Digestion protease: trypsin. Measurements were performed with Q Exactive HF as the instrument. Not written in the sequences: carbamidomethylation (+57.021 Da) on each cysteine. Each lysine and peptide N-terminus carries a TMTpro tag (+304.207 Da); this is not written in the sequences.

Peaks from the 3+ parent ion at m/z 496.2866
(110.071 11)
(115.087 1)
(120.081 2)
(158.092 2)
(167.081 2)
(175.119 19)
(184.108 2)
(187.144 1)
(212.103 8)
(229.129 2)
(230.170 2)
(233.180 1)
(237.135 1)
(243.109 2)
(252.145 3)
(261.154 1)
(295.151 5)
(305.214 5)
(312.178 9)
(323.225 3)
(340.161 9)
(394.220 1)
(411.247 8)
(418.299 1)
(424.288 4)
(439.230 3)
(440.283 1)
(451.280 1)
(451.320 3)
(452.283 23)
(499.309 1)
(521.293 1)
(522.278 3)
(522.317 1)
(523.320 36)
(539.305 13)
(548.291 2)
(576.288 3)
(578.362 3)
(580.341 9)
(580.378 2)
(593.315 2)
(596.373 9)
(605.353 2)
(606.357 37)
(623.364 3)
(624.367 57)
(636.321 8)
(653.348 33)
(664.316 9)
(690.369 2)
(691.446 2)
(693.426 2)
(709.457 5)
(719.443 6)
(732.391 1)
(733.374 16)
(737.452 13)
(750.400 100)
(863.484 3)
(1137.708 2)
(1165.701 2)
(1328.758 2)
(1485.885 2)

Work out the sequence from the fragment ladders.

A neutral mass of 1485.838 Da follows from the precursor at m/z 496.2866 with charge 3+.

Reading from the C-terminal end, the y series starts at water plus a proton (19.018):
y1 175.119: +156.101 = R
y2 312.178: +137.059 = H
y3 411.247: +99.069 = V
y4 539.305: +128.058 = Q
y5 653.348: +114.043 = N
y6 750.400: +97.052 = P
y7 863.484: +113.084 = L/I
MH+ exceeds the last y ion by 623.36, corresponding to possibly R + Y, after taking off the terminal +304.21

The b ions, taken from the N-terminus, build up from a proton (1.007):
b1 452.283: +451.276 = F with the terminal +304.21
b2 523.320: +71.037 = A
b3 624.367: +101.047 = T
b4 737.452: +113.085 = L/I

The assignment is FATLPNQVHR, and calculation gives its mass as 1485.838 Da. Note that the steps do not separate L from I.

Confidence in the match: very high
Ion assignments: 110.071 [H immonium] | 120.081 [F immonium] | 158.092 [y1-17] | 175.119 [y1] | 184.108 [int. PN-28] | 212.103 [int. PN] | 237.135 [int. VH] | 243.109 [int. NQ] | 295.151 [y2-17] | 305.214 [tag ion] | 312.178 [y2] | 340.161 [int. PNQ] | 394.220 [y3-17] | 411.247 [y3] | 424.288 [a1] | 439.230 [int. PNQV] | 452.283 [b1] | 521.293 [y4-18] | 522.278 [y4-17] | 523.320 [b2] | 539.305 [y4] | 576.288 [int. PNQVH] | 596.373 [a3] | 606.357 [b3-18] | 624.367 [b3] | 636.321 [y5-17] | 653.348 [y5] | 709.457 [a4] | 719.443 [b4-18] | 733.374 [y6-17] | 737.452 [b4] | 750.400 [y6] | 863.484 [y7]